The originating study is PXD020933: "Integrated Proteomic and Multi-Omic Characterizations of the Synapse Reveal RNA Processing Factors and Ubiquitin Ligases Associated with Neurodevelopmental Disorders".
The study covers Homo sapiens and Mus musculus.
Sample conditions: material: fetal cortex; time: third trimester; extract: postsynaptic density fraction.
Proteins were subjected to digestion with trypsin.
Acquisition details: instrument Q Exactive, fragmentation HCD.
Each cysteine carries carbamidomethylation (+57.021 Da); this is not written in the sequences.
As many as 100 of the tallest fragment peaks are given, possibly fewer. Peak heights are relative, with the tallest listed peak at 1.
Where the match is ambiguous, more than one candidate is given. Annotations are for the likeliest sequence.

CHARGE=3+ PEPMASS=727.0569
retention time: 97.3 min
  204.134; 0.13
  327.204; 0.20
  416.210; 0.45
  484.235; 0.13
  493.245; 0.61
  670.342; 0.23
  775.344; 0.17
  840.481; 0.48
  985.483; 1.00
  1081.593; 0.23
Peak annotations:
204.134	y2
416.210	y4
484.235	y9-H2O++
493.245	y9++
670.342	y13++
775.344	y7
840.481	b8
985.483	y9
1081.593	b11
Peptide call: VDKEAALLPSGLPLEETPDGK 90%
Formula: C96H159N23O34
Calculated mass: 2178.1420 Da
Explained intensity: 94%
Cleavages seen: 6 of 20
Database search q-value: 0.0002
Species: Homo sapiens
Measured neutral mass: 2178.149 Da